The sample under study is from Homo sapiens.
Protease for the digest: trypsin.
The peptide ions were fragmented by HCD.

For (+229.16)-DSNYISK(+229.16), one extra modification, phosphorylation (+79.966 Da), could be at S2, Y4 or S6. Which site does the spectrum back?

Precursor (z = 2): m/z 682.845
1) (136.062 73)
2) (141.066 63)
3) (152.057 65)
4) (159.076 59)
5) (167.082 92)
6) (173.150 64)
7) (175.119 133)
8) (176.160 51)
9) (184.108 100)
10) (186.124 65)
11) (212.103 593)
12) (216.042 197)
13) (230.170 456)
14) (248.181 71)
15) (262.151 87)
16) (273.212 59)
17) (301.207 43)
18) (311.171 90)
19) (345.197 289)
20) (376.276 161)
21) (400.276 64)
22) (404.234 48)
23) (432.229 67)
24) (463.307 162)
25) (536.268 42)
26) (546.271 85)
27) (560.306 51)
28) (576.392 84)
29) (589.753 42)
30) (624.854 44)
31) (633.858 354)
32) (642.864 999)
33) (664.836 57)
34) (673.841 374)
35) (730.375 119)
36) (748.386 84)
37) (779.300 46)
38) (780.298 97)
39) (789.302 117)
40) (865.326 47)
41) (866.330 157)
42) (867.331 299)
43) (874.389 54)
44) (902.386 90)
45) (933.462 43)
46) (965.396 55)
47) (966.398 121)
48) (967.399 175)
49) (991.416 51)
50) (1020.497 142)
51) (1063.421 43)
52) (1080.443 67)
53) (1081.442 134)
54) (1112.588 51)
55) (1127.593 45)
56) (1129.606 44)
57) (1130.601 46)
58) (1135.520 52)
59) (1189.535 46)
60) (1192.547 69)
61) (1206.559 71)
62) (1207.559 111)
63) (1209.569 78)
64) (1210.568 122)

There is a fit between b2 at 432.229, b3 at 546.271 and y5 at 933.462 and Y4, and none between b2 at 432.229, b3 at 546.271 and y5 at 933.462 and S2. Y4 fits y2 at 463.307, b4 at 789.302 and b5 at 902.386; the alternative, S6, fails to. The peptide is (+229.16)-DSNY(+79.97)ISK(+229.16), with the modification on Y4.

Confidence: 0.99
What each peak is: 230.170 is intact tag; 673.841 is precursor-H2O(2+); 633.858 is precursor-H3PO4(2+); 345.197 is b1; 216.042 is immonium Y(ph); 463.307 is y2; 376.276 is y1; 1020.497 is y6; 789.302 is b4; 902.386 is b5; 546.271 is b3; 576.392 is y3; 432.229 is b2; 874.389 is a5; 404.234 is a2; 933.462 is y5